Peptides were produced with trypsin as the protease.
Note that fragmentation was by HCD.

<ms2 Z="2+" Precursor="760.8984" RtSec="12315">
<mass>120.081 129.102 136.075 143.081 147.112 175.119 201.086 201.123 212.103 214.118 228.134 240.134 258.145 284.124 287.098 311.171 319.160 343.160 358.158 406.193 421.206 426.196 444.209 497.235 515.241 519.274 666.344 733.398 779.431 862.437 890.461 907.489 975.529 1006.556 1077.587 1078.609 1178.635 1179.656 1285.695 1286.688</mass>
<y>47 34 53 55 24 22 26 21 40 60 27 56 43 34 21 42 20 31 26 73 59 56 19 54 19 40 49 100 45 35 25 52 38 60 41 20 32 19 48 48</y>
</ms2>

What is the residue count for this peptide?
The peptide has 14 residues.

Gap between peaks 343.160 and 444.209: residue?
The observed gap, 101.049, agrees with the residue mass of threonine (T), 101.048.

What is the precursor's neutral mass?
The expression (m/z − 1.00728) × 2 evaluates to 1519.782 Da.

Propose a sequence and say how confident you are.
* (+43.01)-VAETAVQLFISGDK 99%

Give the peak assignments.
120.081 = immonium F; 129.102 = y1-18; 143.081 = b1; 147.112 = y1; 201.086 = int AE; 201.123 = int IS; 214.118 = b2; 228.134 = int VQ; 240.134 = int ISG-18; 258.145 = int ISG; 319.160 = y3; 343.160 = b3; 406.193 = y4; 426.196 = b4-18; 444.209 = b4; 497.235 = b5-18; 515.241 = b5; 519.274 = y5; 666.344 = y6; 779.431 = y7; 890.461 = y8-17; 907.489 = y8; 1006.556 = y9; 1077.587 = y10; 1178.635 = y11

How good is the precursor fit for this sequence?
The expected m/z is 760.9014, making the error -3.9 ppm.

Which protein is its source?
Eukaryotic peptide chain release factor subunit 1 (ETF1, P62495), residues 205 to 218.